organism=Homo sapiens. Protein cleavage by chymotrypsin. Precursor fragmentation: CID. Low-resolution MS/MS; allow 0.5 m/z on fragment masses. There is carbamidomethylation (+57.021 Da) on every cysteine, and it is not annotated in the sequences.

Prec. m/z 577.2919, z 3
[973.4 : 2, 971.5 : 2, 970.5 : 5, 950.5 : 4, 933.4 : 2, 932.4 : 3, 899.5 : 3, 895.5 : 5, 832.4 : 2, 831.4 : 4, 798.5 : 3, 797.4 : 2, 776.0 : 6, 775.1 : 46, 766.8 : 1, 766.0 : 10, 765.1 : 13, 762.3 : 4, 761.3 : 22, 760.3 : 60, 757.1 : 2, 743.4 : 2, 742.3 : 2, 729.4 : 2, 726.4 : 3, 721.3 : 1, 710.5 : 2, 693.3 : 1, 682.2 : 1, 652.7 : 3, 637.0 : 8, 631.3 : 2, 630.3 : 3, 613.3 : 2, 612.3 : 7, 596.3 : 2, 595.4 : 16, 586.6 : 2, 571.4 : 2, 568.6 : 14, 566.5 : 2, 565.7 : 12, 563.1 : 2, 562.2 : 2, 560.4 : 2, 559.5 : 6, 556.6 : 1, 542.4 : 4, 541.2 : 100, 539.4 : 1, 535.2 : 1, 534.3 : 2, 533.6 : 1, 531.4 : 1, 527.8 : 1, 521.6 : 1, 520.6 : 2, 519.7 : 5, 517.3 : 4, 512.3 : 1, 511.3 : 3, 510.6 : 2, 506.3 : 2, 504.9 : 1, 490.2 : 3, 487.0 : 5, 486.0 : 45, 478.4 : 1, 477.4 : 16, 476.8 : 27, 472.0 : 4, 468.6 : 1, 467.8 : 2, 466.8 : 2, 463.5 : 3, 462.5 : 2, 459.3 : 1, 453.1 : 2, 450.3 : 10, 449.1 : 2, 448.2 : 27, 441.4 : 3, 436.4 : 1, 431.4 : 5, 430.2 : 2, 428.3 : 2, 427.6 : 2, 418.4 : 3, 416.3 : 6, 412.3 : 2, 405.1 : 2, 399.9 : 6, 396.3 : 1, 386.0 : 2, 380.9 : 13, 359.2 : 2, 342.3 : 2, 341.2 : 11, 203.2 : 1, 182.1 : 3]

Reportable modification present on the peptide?
Nope.

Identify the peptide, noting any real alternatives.
TVKLVPCTAPSHQEY
Match probability: 99%

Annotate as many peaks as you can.
  182.1 y1
  380.9 y6 2+
  399.9 b7 2+
  416.3 y7 2+
  450.3 b8 2+
  466.8 y8 2+
  476.8 b9-H2O 2+
  486.0 b9 2+
  541.2 b5
  542.4 b5 isotope
  595.4 y10 2+
  710.5 b13 2+
  760.3 y6
  761.3 y6 isotope
  775.1 b14 2+
  798.5 b7
  831.4 y7
  832.4 y7 isotope
  899.5 b8
  932.4 y8
  933.4 y8 isotope
  970.5 b9
  971.5 b9 isotope

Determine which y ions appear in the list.
y1, y6, y7, y8 and y10.